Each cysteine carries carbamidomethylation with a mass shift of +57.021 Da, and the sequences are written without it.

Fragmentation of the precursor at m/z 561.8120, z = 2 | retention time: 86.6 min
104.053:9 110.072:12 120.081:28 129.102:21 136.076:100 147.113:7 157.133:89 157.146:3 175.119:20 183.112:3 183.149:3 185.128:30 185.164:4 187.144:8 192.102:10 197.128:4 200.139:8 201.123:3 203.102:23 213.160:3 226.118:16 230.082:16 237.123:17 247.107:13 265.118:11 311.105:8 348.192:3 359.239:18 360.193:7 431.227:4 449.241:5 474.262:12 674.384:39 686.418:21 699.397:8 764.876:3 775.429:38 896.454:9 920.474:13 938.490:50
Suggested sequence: AIYTLSDLAR (confidence 99%)
Modified residues: none
Elemental formula: C50H83N13O16
Error: +1.2 ppm
Matched intensity: 67%
Bonds covered: 6 of 9
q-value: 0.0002
Protein: General transcription factor IIIC, polypeptide 3 (Gtf3c3, Q3TMP1)
Position in protein: 628-637
Taxon: Mus musculus
Residues the ladder does not order: A1-I2, L5-S6, L8-A9
Fragment assignments: 136.076 imm(Y), 157.133 a2, 938.490 y8, 674.384 y6, 775.429 y7, 185.128 b2, 175.119 y1, 359.239 y3, 237.123 internal YT-CO, 920.474 y8-H2O, 247.107 internal YT-H2O, 474.262 y4, 265.118 internal YT, 449.241 b4, 431.227 b4-H2O, 183.112 internal LS-H2O, 201.123 internal LS, 348.192 b3

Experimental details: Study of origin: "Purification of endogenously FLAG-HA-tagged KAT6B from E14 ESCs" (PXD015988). The sample originates from Mus musculus. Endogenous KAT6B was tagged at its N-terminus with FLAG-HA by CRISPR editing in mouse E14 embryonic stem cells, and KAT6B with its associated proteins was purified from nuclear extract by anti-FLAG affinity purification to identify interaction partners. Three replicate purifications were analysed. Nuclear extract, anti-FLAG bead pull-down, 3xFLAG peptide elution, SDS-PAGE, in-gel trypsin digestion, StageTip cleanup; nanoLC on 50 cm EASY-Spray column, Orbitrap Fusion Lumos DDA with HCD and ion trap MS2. Recorded for this sample: strain: E14 embryonic stem cells; material: nuclear extract; genotype: endogenous N-terminal FLAG-HA-tagged Kat6b; treatment: FLAG affinity purification, bait KAT6B; extract: anti-FLAG pull-down eluate, in-gel trypsin digest. Enzyme: trypsin. The mass spectrometer used was Orbitrap Fusion Lumos, with HCD as the fragmentation method.